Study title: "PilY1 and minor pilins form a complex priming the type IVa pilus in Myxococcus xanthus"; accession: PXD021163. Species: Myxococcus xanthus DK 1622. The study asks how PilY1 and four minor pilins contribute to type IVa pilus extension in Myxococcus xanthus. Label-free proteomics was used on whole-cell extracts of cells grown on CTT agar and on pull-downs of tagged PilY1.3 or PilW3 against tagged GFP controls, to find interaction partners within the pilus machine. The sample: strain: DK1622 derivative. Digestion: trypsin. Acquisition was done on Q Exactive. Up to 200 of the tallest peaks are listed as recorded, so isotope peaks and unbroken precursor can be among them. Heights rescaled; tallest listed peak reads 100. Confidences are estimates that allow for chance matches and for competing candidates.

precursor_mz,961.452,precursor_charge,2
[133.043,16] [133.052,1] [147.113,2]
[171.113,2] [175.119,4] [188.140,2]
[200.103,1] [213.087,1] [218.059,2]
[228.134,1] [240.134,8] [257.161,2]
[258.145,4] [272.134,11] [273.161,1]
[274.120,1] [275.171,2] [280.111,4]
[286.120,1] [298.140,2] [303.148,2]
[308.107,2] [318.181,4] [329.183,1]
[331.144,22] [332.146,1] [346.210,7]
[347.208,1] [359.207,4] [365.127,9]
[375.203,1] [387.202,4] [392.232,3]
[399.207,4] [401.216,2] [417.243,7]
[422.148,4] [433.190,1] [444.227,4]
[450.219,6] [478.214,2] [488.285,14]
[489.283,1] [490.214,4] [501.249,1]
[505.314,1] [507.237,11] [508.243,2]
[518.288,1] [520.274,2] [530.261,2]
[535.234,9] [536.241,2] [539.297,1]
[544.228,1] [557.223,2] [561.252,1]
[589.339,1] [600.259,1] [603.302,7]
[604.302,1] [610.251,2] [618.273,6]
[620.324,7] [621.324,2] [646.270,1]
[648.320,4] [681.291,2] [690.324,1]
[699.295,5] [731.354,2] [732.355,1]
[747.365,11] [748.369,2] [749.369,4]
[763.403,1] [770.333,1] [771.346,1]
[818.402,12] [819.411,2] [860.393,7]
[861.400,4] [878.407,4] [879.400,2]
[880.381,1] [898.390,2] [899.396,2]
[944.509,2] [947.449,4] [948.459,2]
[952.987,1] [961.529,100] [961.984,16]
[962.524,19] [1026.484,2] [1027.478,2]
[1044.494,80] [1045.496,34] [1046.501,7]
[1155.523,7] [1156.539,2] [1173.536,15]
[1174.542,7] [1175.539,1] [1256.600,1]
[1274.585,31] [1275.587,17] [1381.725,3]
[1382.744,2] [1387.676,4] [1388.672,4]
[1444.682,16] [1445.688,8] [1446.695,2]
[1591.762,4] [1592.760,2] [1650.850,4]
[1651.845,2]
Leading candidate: LGC[Carbamidomethyl]FGLTEPEAGSDAAAQK
Posterior probability: 0.99
PTMs: carbamidomethylation on C3
Share of listed intensity explained: 64%
Bond coverage: 16 of 18
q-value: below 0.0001
Precursor neutral mass: 1920.889 Da
Annotated peaks: 133.043 (imm C(cam)), 147.113 (y1), 171.113 (b2), 200.103 (internal-AQ), 218.059 (internal-GC[Carbamidomethyl]), 257.161 (y2-18), 258.145 (y2-17), 275.171 (y2), 280.111 (internal-C[Carbamidomethyl]F-28), 298.140 (internal-PEA), 303.148 (a3), 308.107 (internal-C[Carbamidomethyl]F), 318.181 (internal-FGL), 329.183 (y3-17), 331.144 (b3), 332.146 (b3 iso1), 346.210 (y3), 365.127 (internal-GC[Carbamidomethyl]F), 417.243 (y4), 422.148 (internal-GC[Carbamidomethyl]FG), 450.219 (a4), 478.214 (b4), 488.285 (y5), 507.237 (a5), 508.243 (a5 iso1), 535.234 (b5), 536.241 (b5 iso1), 557.223 (internal-PEAGSD), 603.302 (y6), 604.302 (y6 iso1), 620.324 (a6), 621.324 (a6 iso1), 648.320 (b6), 731.354 (b7-18), 732.355 (b7-18 iso1), 747.365 (y8), 748.369 (y8 iso1), 749.369 (b7), 818.402 (y9), 819.411 (y9 iso1), 860.393 (b8-18), 861.400 (b8-18 iso1), 878.407 (b8), 947.449 (y10), 948.459 (y10 iso1), 1026.484 (y11-18), 1027.478 (y11-17), 1044.494 (y11), 1045.496 (y11 iso1), 1046.501 (y11 iso2), 1155.523 (y12-18), 1173.536 (y12), 1174.542 (y12 iso1), 1175.539 (y12 iso2), 1274.585 (y13), 1275.587 (y13 iso1), 1387.676 (y14), 1388.672 (y14 iso1), 1444.682 (y15), 1445.688 (y15 iso1), 1446.695 (y15 iso2), 1591.762 (y16), 1592.760 (y16 iso1)